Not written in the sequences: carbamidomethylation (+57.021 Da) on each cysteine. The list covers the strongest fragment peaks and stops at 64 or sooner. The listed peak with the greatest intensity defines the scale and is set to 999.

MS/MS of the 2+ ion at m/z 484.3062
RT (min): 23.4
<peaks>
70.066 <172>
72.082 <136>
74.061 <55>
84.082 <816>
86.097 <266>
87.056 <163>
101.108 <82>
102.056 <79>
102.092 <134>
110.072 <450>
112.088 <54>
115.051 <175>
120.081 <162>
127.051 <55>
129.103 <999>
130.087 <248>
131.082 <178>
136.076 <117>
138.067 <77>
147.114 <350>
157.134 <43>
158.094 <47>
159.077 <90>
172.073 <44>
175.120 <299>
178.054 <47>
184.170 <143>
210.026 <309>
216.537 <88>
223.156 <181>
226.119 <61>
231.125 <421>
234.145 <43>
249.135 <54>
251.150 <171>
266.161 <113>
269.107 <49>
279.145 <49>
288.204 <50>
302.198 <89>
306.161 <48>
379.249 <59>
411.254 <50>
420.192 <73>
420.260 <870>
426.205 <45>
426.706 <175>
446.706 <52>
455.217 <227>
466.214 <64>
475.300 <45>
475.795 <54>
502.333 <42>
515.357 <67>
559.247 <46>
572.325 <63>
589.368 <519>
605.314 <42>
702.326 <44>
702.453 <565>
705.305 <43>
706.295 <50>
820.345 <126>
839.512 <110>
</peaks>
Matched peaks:
  74.061 imm T
  84.082 imm K-NH3
  86.097 imm L/I
  101.108 a1
  110.072 imm H
  112.088 imm R-NH3
  158.094 y1-NH3
  175.120 y1
  249.135 b2-NH3
  266.161 b2
  288.204 y2
  379.249 b3
  411.254 y7-H2O²⁺
  420.260 y7²⁺
  475.300 precursor-H2O²⁺
  475.795 precursor-NH3²⁺
  502.333 y4
  589.368 y5
  702.453 y6
  839.512 y7
Likeliest peptide: KHISTLLR
Match confidence: secure, 99%
Runners-up: -
PTMs: none | Elemental formula: C43H78N14O11 | Calculated mass: 966.5974 Da | Mass error: +0.4 ppm | Matched intensity: 43% | Bonds covered: 6 of 7 | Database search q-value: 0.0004 | Protein: Uncharacterized protein (Esi_0083_0067, D7G7I4) | Organism: Ectocarpus siliculosus

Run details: The sample analysed here came from Ectocarpus siliculosus. Sample details: strain: Ec32; material: histones from isolated nuclei; extract: acid-extracted histones, SDS-PAGE gel band, protease digest. The digestion used trypsin. For these measurements the instrument was Q Exactive HF-X and fragmentation was done by HCD.